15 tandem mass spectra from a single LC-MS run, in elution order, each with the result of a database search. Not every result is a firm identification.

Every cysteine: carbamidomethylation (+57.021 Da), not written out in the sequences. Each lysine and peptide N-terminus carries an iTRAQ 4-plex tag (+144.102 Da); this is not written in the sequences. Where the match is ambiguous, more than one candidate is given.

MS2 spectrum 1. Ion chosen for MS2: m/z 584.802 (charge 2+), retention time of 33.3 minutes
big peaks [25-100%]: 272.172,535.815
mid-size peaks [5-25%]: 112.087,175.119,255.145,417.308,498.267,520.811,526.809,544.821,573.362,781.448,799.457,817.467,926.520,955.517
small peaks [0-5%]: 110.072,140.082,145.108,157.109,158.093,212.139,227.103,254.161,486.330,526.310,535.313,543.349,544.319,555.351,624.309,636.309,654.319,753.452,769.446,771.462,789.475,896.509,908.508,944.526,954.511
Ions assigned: 175.119 = y1 +R | 272.172 = y2 +P | 498.267 = y4 +PE | 417.308 = b1 +K | 157.109 = y1-H2O | 158.093 = y1-NH3 | 254.161 = y2-H2O | 255.145 = y2-NH3 | 486.330 = b2-H2O | 573.362 = b3-H3PO4 | 654.319 = b3-NH3 | 799.457 = b5-H3PO4 | 896.509 = b6-H3PO4 | 535.815 = parent-H3PO4^2 | 227.103 = PE internal | 112.087 = imm(R-NH3) | 145.108 = tag ion
Possible sequences:
* KSS[+79.9663]PEPR - 0.80
* KS[+79.9663]SPEPR - 0.20
Same sequence; the site is what is uncertain.

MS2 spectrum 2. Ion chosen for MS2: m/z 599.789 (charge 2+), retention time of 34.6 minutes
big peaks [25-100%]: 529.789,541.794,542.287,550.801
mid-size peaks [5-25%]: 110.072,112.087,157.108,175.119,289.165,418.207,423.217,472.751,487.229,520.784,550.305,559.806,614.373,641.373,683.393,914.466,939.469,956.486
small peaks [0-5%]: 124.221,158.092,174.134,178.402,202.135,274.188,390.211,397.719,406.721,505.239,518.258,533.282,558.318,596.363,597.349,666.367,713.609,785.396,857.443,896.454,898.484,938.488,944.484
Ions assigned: 175.119 = y1 +R | 274.188 = y2 +V | 614.373 = y5 +PSR | 289.165 = b2 +GS | 418.207 = b3 +E | 157.108 = y1-H2O | 158.092 = y1-NH3 | 596.363 = y5-H2O | 597.349 = y5-NH3 | 683.393 = y6-H3PO4 | 406.721 = y7-H3PO4^2 | 487.229 = b4-H3PO4 | 174.134 = a1 | 390.211 = a3 | 550.801 = parent-H3PO4^2 | 112.087 = imm(R-NH3)
Possible sequences:
* GSES[+79.9663]PSRVR - 0.98
Share of listed intensity explained: 44%; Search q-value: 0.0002; Order taken from the database: G1-S2, P5-R7

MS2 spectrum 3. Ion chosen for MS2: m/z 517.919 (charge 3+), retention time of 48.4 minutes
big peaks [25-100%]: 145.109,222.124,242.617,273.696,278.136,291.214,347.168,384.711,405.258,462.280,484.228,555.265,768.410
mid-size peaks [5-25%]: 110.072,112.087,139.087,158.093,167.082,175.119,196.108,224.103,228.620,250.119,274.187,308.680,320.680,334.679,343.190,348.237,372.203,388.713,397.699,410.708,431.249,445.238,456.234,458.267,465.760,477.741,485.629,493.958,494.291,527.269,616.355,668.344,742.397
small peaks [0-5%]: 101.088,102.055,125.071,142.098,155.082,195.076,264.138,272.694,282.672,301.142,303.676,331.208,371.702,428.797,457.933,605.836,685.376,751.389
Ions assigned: 291.214 = y1 +K | 348.237 = y2 +G | 405.258 = y3 +G | 462.280 = y4 +G | 616.355 = y6 +PG | 308.680 = y6^2 | 347.168 = b2 +SD | 484.228 = b3 +H | 242.617 = b3^2 | 555.265 = b4 +A | 278.136 = b4^2 | 668.344 = b5 +L | 334.679 = b5^2 | 274.187 = y1-NH3 | 331.208 = y2-NH3 | 685.376 = y7-H3PO4 | 343.190 = y7-H3PO4^2 | 751.389 = b6-H2O | 456.234 = a3 | 527.269 = a4 | 155.082 = PG internal | 110.072 = imm(H) | 145.109 = tag ion
Possible sequences:
* SDHALTS[+79.9663]PGGGGK - 0.95
* SDHALT[+79.9663]SPGGGGK - 0.05
Same sequence; the site is what is uncertain.
Share of listed intensity explained: 53%; Order taken from the database: S1-D2, T6-S7, P8-G9

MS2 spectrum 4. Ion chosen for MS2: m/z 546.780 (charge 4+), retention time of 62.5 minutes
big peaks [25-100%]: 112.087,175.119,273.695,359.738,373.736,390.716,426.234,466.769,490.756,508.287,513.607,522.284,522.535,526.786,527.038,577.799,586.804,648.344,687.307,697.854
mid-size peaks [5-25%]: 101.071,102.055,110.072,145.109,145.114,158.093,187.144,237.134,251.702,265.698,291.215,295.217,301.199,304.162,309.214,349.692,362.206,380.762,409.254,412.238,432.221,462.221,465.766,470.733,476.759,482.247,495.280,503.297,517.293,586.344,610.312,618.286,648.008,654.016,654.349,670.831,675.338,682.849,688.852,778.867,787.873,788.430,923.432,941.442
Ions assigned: 175.119 = y1 +R | 304.162 = y2 +E | 432.221 = y3 +Q | 618.286 = y5 +GE | 265.698 = b2^2 +LK | 309.214 = b3^2 +S | 373.736 = b4^2 +E | 409.254 = b5^2 +A | 466.769 = b6^2 +D | 517.293 = b7^2 +T | 158.093 = y1-NH3 | 687.307 = y6-H3PO4 | 470.733 = y8-H3PO4^2 | 577.799 = y10-H3PO4^2 | 670.831 = y12-H3PO4^2 | 778.867 = y14-H3PO4^2 | 508.287 = b7-H2O^2 | 522.284 = parent-H3PO4^4 | 101.071 = imm(Q) | 102.055 = imm(E) | 112.087 = imm(R-NH3) | 145.109 = tag ion | 522.535 = parent-H3PO4^4 iso1
Possible sequences:
* LKSEADTLPRS[+79.9663]GEQER - 0.80
* LKSEADT[+79.9663]LPRSGEQER - 0.20
Same sequence; the site is what is uncertain.

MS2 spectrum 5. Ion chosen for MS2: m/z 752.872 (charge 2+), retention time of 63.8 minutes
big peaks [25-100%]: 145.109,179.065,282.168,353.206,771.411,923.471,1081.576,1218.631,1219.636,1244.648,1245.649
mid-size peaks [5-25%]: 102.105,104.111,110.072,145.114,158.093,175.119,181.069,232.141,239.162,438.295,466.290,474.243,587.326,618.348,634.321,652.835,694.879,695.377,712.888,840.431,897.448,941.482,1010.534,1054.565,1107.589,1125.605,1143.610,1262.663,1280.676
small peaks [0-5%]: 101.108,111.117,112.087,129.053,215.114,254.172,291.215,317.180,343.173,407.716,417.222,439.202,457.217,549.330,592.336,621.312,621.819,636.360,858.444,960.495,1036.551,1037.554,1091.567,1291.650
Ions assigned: 175.119 = y1 +R | 232.141 = y2 +G | 417.222 = y4 +GQ | 474.243 = y5 +G | 587.326 = y6 +L | 771.411 = y8 +PS | 282.168 = b1 +H | 353.206 = b2 +A | 466.290 = b3 +L | 158.093 = y1-NH3 | 215.114 = y2-NH3 | 343.173 = y3-NH3 | 457.217 = y5-NH3 | 840.431 = y9-H3PO4 | 941.482 = y10-H3PO4 | 1054.565 = y11-H3PO4 | 1125.605 = y12-H3PO4 | 549.330 = b4-H2O | 636.360 = b5-H3PO4 | 254.172 = a1 | 438.295 = a3 | 110.072 = imm(H) | 112.087 = imm(R-NH3) | 145.109 = tag ion
Possible sequences:
* HALTS[+79.9663]PSLGGQGR - 0.90
* HALT[+79.9663]SPSLGGQGR - 0.10
Same sequence; the site is what is uncertain.
Share of listed intensity explained: 45%; Order taken from the database: T4-S5, P6-S7, G10-Q11

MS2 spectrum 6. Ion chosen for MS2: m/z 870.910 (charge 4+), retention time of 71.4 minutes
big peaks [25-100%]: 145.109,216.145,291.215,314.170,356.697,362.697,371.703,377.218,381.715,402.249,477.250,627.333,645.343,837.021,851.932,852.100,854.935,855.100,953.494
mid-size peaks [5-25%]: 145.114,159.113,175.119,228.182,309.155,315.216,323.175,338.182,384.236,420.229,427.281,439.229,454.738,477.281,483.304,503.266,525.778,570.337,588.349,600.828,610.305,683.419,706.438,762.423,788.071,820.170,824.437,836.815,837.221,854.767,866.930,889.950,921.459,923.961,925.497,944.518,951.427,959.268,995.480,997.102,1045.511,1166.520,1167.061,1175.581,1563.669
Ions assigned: 175.119 = y1 +R | 338.182 = y2 +Y | 439.229 = y3 +T | 645.343 = b4 | 323.175 = b4^2 | 371.703 = b5^2 +P | 420.229 = b6^2 +P | 953.494 = b7 +N | 477.250 = b7^2 | 525.778 = b8^2 +P | 951.427 = y8-CH4SO | 1166.520 = y10-CH4SO | 1167.061 = y20-H3PO4^2 | 627.333 = b4-H2O | 314.170 = b4-H2O^2 | 362.697 = b5-H2O^2 | 925.497 = a7 | 309.155 = PPN internal | 427.281 = PGK internal | 145.109 = tag ion
Possible sequences:
* RQESPPNPPIS[+79.9663]PGKPANDTNSNNNM[+15.9949]TYR - 0.70
* RQESPPNPPISPGKPANDTNS[+79.9663]NNNM[+15.9949]TYR - 0.10
* RQESPPNPPISPGKPANDT[+79.9663]NSNNNM[+15.9949]TYR - 0.10
Same sequence; the site is what is uncertain.

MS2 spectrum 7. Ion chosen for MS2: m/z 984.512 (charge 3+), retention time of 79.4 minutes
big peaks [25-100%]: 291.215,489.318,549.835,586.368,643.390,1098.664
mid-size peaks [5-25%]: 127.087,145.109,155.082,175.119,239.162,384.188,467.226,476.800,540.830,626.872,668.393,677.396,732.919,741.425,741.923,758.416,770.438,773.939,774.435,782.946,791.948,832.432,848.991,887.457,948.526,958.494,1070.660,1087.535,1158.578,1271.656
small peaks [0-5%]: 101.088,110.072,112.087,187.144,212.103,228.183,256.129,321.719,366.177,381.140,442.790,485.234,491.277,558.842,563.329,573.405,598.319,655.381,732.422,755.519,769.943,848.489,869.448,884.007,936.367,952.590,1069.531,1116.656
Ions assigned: 291.215 = y1 +K | 489.318 = y3 +PT | 586.368 = y4 +P | 643.390 = y5 +G | 758.416 = y6 +D | 887.457 = y7 +E | 958.494 = y8 +A | 1087.535 = y9 +E | 1158.578 = y10 +A | 1271.656 = y11 +L | 573.405 = b2 +KR | 491.277 = b5^2 +S[+79.9663]LQ | 869.448 = y7-H2O | 1069.531 = y9-H2O | 321.719 = b3-H3PO4^2 | 755.519 = b4-H3PO4 | 1098.664 = b7-H3PO4 | 549.835 = b7-H3PO4^2 | 626.872 = b9-H3PO4^2 | 677.396 = b10-H3PO4^2 | 741.425 = b11-H3PO4^2 | 791.948 = b12-H3PO4^2 | 832.432 = b12-NH3^2 | 848.489 = b13-H3PO4^2 | 884.007 = b14-H3PO4^2 | 948.526 = b15-H3PO4^2 | 127.087 = PG-CO internal | 155.082 = PG internal | 256.129 = PGT internal | 384.188 = QPGT internal | 485.234 = PGTQT internal | 598.319 = PGTQTL internal | 112.087 = imm(R-NH3) | 145.109 = tag ion | 741.923 = b11-H3PO4^2 iso1 | 848.991 = b13-H3PO4^2 iso1
Possible sequences:
* KRS[+79.9663]LQSQPGTQTLAEAEDGPPTK - 0.95
Share of listed intensity explained: 73%; Order taken from the database: K1-R2, S3-Q5, S6-T12, P21-T22

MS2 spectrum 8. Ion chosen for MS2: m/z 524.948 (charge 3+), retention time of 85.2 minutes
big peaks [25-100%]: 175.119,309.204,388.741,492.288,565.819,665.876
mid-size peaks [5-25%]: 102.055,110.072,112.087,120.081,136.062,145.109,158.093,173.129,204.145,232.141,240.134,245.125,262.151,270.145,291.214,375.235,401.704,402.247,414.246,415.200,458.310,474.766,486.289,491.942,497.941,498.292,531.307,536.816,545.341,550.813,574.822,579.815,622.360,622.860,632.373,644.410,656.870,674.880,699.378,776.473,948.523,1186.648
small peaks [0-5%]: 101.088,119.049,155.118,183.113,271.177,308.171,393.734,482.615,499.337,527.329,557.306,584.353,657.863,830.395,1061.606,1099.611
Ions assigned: 175.119 = y1 +R | 262.151 = y2 +S | 375.235 = y3 +I | 776.473 = y5 +KE | 388.741 = y5^2 | 948.523 = y7 +GD | 474.766 = y7^2 | 1061.606 = y8 +L | 531.307 = y8^2 | 232.141 = b1 +S | 158.093 = y1-NH3 | 245.125 = y2-NH3 | 565.819 = y9-H3PO4^2 | 622.360 = y10-H3PO4^2 | 414.246 = b3-H3PO4 | 527.329 = b4-H3PO4 | 584.353 = b5-H3PO4 | 699.378 = b6-H3PO4 | 486.289 = b7-H3PO4^2 | 550.813 = b8-H3PO4^2 | 204.145 = a1 | 492.288 = parent-H3PO4^3 | 402.247 = KE internal | 102.055 = imm(E) | 112.087 = imm(R-NH3) | 145.109 = tag ion | 622.860 = y10-H3PO4^2 iso1
Possible sequences:
* SLS[+79.9663]LGDKEISR - 0.99
Share of listed intensity explained: 60%; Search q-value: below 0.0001; Order taken from the database: L2-S3, G5-D6, K7-E8

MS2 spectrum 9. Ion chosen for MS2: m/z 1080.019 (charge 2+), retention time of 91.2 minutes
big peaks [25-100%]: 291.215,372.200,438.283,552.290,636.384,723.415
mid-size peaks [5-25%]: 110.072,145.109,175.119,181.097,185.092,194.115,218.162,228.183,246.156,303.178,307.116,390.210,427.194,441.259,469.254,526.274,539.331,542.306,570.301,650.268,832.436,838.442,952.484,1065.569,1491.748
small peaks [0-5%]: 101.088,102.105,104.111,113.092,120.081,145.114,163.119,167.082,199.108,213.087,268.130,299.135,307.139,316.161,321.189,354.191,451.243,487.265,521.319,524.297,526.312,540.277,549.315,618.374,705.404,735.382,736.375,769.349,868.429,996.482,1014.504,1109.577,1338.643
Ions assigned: 291.215 = y1 +K | 438.283 = y2 +F | 539.331 = y3 +T | 636.384 = y4 +P | 723.415 = y5 +S | 838.442 = y6 +D | 952.484 = y7 +N | 1065.569 = y8 +L | 1491.748 = y12 | 246.156 = b1 +T | 303.178 = b2 +G | 390.210 = b3 +S | 487.265 = b4 +P | 521.319 = y3-H2O | 618.374 = y4-H2O | 705.404 = y5-H2O | 372.200 = b3-H2O | 469.254 = b4-H2O | 570.301 = b5-H3PO4 | 650.268 = b5-H2O | 868.429 = b8-H3PO4 | 996.482 = b9-H3PO4 | 1109.577 = b10-H3PO4 | 1338.643 = b12-H3PO4 | 218.162 = a1 | 167.082 = SP-H2O internal | 181.097 = PT-H2O internal | 185.092 = SP internal | 199.108 = PT internal | 299.135 = PSN internal | 427.194 = PSNQ internal | 540.277 = PSNQL internal | 120.081 = imm(F) | 145.109 = tag ion
Possible sequences:
* TGSPT[+79.9663]PSNQLNDSPTFK - 0.75
* TGS[+79.9663]PTPSNQLNDSPTFK - 0.25
Same sequence; the site is what is uncertain.

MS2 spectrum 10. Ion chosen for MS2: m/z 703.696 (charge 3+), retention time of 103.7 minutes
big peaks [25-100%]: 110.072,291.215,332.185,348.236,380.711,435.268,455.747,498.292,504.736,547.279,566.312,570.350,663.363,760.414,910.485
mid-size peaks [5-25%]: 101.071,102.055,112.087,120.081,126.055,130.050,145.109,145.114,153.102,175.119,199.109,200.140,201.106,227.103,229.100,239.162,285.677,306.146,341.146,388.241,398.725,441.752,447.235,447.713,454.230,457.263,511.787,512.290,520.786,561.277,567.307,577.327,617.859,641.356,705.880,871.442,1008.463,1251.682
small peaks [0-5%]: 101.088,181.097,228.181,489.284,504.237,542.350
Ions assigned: 291.215 = y1 +K | 348.236 = y2 +G | 435.268 = y3 +S | 566.312 = y4 +M | 663.363 = y5 +P | 332.185 = y5^2 | 760.414 = y6 +P | 380.711 = y6^2 | 388.241 = b2 +SR | 447.713 = b6^2 | 1008.463 = b7 +N | 504.736 = b7^2 | 561.277 = b8^2 +I | 871.442 = y7-H2O | 457.263 = b3-H3PO4 | 570.350 = b4-H3PO4 | 285.677 = b4-H3PO4^2 | 398.725 = b6-H3PO4^2 | 910.485 = b7-H3PO4 | 455.747 = b7-H3PO4^2 | 512.290 = b8-H3PO4^2 | 1251.682 = b10-H3PO4 | 199.109 = PE-CO internal | 201.106 = PM-CO internal | 227.103 = PE internal | 229.100 = PM internal | 341.146 = PEN internal | 454.230 = LPEN internal | 102.055 = imm(E) | 112.087 = imm(R-NH3) | 145.109 = tag ion
Possible sequences:
* SRS[+79.9663]LPENIVEPPMSGK - 0.95
* S[+79.9663]RSLPENIVEPPMSGK - 0.05
Same sequence; the site is what is uncertain.
Share of listed intensity explained: 78%; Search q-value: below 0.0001; Order taken from the database: S1-R2, S3-E6, V9-E10

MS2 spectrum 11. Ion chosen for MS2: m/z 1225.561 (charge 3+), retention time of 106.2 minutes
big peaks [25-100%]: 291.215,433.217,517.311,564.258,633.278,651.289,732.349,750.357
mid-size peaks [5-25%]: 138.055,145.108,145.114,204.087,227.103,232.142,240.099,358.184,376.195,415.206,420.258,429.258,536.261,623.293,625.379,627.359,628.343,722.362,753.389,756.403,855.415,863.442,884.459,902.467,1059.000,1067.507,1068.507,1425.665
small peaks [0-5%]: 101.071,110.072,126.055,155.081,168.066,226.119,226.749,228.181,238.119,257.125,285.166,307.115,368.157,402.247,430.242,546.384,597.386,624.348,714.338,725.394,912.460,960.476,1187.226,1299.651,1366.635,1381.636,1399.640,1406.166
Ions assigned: 291.215 = y1 +K | 420.258 = y2 +E | 517.311 = y3 +P | 902.467 = y6 +EQQ | 232.142 = b1 +S | 376.195 = b3 +GS | 433.217 = b4 +G | 564.258 = b5 +M | 651.289 = b6 +S | 750.357 = b7 +V | 863.442 = b8 +I | 1425.665 = b14 | 855.415 = b16^2 +QR | 960.476 = b18^2 +LP | 402.247 = y2-H2O | 627.359 = y4-H2O | 628.343 = y4-NH3 | 756.403 = y5-NH3 | 884.459 = y6-H2O | 1399.640 = y11-H3PO4 | 358.184 = b3-H2O | 415.206 = b4-H2O | 633.278 = b6-H2O | 732.349 = b7-H2O | 536.261 = a5 | 623.293 = a6 | 722.362 = a7 | 226.119 = QP internal | 227.103 = PE internal | 257.125 = QQ internal | 285.166 = QR internal | 101.071 = imm(Q) | 145.108 = tag ion
Possible sequences:
* SGSGMSVISSSSVDQRLPEEPSS[+79.9663]EDEQQPEK - 0.60
* SGSGMSVISSSSVDQRLPEEPS[+79.9663]SEDEQQPEK - 0.40
Same sequence; the site is what is uncertain.

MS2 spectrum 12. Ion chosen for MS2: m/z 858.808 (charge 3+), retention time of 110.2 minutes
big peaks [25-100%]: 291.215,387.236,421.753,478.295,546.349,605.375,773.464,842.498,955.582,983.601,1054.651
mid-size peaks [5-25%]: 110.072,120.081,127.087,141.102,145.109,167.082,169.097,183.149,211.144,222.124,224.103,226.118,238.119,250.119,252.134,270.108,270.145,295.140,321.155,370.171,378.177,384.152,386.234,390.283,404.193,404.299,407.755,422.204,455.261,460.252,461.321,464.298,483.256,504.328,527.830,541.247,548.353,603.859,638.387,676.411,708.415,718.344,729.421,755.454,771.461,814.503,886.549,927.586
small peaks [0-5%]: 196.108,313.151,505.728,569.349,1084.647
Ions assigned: 291.215 = y1 +K | 404.299 = y2 +I | 461.321 = y3 +G | 548.353 = y4 +S | 605.375 = y5 +G | 676.411 = y6 +A | 773.464 = y7 +P | 387.236 = y7^2 | 886.549 = y8 +L | 983.601 = y9 +P | 1084.647 = y10 +T | 546.349 = b2 +EK | 771.461 = b4 +PQ | 386.234 = b4^2 | 842.498 = b5 +A | 421.753 = b5^2 | 955.582 = b6 +L | 478.295 = b6^2 | 1054.651 = b7 +V | 527.830 = b7^2 | 755.454 = y7-H2O | 569.349 = b8-H2O^2 | 814.503 = a5 | 927.586 = a6 | 141.102 = PA-CO internal | 169.097 = PA internal | 183.149 = PL-CO internal | 211.144 = PL internal | 226.118 = PQ internal | 252.134 = PAT-H2O internal | 270.145 = PAT internal | 313.151 = PAGS internal | 370.171 = PAGSG internal | 483.256 = PAGSGI internal | 145.109 = tag ion
Possible sequences:
* EKPQALVTS[+79.9663]PATPLPAGSGIK - 0.50
* EKPQALVT[+79.9663]SPATPLPAGSGIK - 0.35
* other - 0.15
Same sequence; the site is what is uncertain.

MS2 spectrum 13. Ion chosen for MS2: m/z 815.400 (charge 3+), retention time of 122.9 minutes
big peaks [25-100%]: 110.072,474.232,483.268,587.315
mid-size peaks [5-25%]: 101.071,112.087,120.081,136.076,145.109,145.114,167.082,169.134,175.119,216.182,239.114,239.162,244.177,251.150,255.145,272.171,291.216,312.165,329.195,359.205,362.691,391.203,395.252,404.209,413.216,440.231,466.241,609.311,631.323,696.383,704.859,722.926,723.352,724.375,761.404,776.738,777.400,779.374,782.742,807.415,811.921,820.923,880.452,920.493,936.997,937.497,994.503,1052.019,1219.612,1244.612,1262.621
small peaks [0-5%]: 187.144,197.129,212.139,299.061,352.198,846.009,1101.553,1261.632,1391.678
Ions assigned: 175.119 = y1 +R | 272.171 = y2 +P | 329.195 = y3 +G | 483.268 = y5 +PG | 244.177 = b1 +V | 359.205 = b2 +D | 474.232 = b3 +D | 587.315 = b4 +L | 724.375 = b5 +H | 362.691 = b5^2 | 413.216 = b6^2 +T | 255.145 = y2-NH3 | 312.165 = y3-NH3 | 466.241 = y5-NH3 | 609.311 = y7-H3PO4 | 723.352 = y8-H3PO4 | 440.231 = y9-H3PO4^2 | 1261.632 = y13-H3PO4 | 631.323 = y13-H3PO4^2 | 704.859 = y14-H3PO4^2 | 761.404 = y15-H3PO4^2 | 811.921 = y16-H3PO4^2 | 880.452 = y17-H3PO4^2 | 936.997 = y18-H3PO4^2 | 994.503 = y19-H3PO4^2 | 1052.019 = y20-H3PO4^2 | 807.415 = b6-H2O | 404.209 = b6-H2O^2 | 920.493 = b7-H2O | 216.182 = a1 | 696.383 = a5 | 782.742 = parent-H3PO4^3 | 169.134 = PV-CO internal | 197.129 = PV internal | 239.114 = HT internal | 251.150 = LH internal | 352.198 = LHT internal | 110.072 = imm(H) | 112.087 = imm(R-NH3) | 120.081 = imm(F) | 145.109 = tag ion | 937.497 = y18-H3PO4^2 iso1
Possible sequences:
* VDDLHTLFPVADRNGS[+79.9663]PGGPR - 0.99
Share of listed intensity explained: 81%; Order taken from the database: L7-S16, P17-G18

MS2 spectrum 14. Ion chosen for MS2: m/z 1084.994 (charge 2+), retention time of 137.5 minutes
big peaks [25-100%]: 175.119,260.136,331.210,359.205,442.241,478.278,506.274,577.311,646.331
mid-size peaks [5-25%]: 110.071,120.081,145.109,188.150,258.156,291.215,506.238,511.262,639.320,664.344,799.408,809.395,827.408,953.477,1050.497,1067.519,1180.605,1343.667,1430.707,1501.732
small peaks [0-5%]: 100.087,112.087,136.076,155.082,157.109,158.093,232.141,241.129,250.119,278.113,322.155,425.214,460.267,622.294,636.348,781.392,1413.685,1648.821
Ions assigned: 175.119 = y1 +R | 322.155 = y2 +M[+15.9949] | 506.238 = y4 +PS | 260.136 = b1 +D | 359.205 = b2 +V | 506.274 = b3 +F | 577.311 = b4 +A | 664.344 = b5 +S | 827.408 = b6 +Y | 157.109 = y1-H2O | 158.093 = y1-NH3 | 258.156 = y2-CH4SO | 442.241 = y4-CH4SO | 646.331 = b5-H2O | 809.395 = b6-H2O | 232.141 = a1 | 331.210 = a2 | 478.278 = a3 | 636.348 = a5 | 799.408 = a6 | 112.087 = imm(R-NH3) | 120.081 = imm(F) | 136.076 = imm(Y) | 145.109 = tag ion
Possible sequences:
* DVFASYLNSNIQS[+79.9663]PSM[+15.9949]R - 0.80
* DVFASYLNS[+79.9663]NIQSPSM[+15.9949]R - 0.15
Same sequence; the site is what is uncertain.

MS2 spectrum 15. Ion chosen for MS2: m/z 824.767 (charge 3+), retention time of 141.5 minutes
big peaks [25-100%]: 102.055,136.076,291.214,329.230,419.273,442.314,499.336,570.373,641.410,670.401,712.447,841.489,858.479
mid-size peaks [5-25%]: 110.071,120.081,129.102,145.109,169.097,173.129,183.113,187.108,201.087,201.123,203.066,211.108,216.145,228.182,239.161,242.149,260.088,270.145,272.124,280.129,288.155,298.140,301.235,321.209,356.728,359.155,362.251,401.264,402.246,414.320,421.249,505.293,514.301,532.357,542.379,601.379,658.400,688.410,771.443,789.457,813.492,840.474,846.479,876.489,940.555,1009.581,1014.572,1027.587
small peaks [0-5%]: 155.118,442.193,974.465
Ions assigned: 291.214 = y1 +K | 419.273 = y2 +Q | 532.357 = y3 +L | 974.465 = y7 | 216.145 = b1 +A | 329.230 = b2 +I | 442.314 = b3 +L | 499.336 = b4 +G | 570.373 = b5 +A | 641.410 = b6 +A | 712.447 = b7 +A | 841.489 = b8 +E | 940.555 = b9 +V | 1027.587 = b10 +S | 401.264 = y2-H2O | 402.246 = y2-NH3 | 601.379 = y4-H3PO4 | 688.410 = y5-H3PO4 | 789.457 = y6-H3PO4 | 876.489 = y7-H3PO4 | 1009.581 = b10-H2O | 301.235 = a2 | 414.320 = a3 | 542.379 = a5 | 813.492 = a8 | 169.097 = VS-H2O internal | 173.129 = SL-CO internal | 183.113 = SL-H2O internal | 187.108 = VS internal | 201.087 = AE internal | 201.123 = SL internal | 203.066 = SD internal | 242.149 = LQ internal | 260.088 = SDG internal | 270.145 = SLS-H2O internal | 272.124 = AAE internal | 288.155 = SLS internal | 359.155 = SDGV internal | 102.055 = imm(E) | 145.109 = tag ion
Possible sequences:
* AILGAAAEVSLSDGVSTSS[+79.9663]LQK - 0.90
* AILGAAAEVSLSDGVSTS[+79.9663]SLQK - 0.10
Same sequence; the site is what is uncertain.
Share of listed intensity explained: 76%; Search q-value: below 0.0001; Order taken from the database: L11-V15, S16-S19

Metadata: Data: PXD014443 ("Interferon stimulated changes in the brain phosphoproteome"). organism=Mus musculus. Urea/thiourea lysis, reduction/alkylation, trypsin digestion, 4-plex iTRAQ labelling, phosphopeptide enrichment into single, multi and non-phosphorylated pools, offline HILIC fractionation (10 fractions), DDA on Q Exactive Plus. The proteins underwent trypsin digestion.